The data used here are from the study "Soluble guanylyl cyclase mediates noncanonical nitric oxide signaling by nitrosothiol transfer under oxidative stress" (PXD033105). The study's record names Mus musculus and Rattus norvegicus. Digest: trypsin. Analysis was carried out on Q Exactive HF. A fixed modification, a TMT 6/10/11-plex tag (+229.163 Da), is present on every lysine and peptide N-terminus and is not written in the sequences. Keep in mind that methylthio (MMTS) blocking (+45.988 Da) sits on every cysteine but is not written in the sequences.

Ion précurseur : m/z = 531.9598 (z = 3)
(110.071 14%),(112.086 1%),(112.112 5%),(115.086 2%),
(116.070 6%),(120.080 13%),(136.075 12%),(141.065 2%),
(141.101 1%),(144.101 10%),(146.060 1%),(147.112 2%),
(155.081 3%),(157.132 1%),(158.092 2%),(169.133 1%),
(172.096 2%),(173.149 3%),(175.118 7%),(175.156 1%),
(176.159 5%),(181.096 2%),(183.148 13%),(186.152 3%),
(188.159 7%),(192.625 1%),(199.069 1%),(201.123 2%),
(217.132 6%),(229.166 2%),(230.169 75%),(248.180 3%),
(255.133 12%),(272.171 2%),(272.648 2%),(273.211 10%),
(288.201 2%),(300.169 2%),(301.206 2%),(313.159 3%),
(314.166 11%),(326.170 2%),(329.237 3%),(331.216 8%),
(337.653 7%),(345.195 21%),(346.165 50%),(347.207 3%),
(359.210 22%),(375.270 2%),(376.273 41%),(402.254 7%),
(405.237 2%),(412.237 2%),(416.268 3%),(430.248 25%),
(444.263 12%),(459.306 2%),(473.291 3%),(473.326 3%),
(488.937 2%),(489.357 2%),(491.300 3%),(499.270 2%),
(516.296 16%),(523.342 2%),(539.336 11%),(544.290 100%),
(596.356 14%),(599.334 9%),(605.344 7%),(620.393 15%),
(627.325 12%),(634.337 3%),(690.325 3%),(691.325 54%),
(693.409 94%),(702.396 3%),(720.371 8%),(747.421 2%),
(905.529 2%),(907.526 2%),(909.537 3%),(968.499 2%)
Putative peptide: EANM[+15.9949]PLPGYK
Match confidence: near certain
Modifications: oxidation on M4 | Molecular formula: C66[13C]8H118N14[15N]2O20S | Monoisotopic mass: 1592.8638 Da | Intensity explained: 59% | Cleavages seen: 8 of 9 | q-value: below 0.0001 | Order not shown by the fragments: P5-L6
Annotation:
y1 +K	376.273
y2 +Y	539.336
y3 +G	596.356
y4 +P	693.409
y4^2	347.207
b1 +E	359.210
b2 +A	430.248
b3 +N	544.290
b4 +M[+15.9949]	691.325
b2-H2O	412.237
b4-CH4SO	627.325
a1	331.216
a2	402.254
a3	516.296
internal PG	155.081
imm(Y)	136.075
cleaved tag	230.169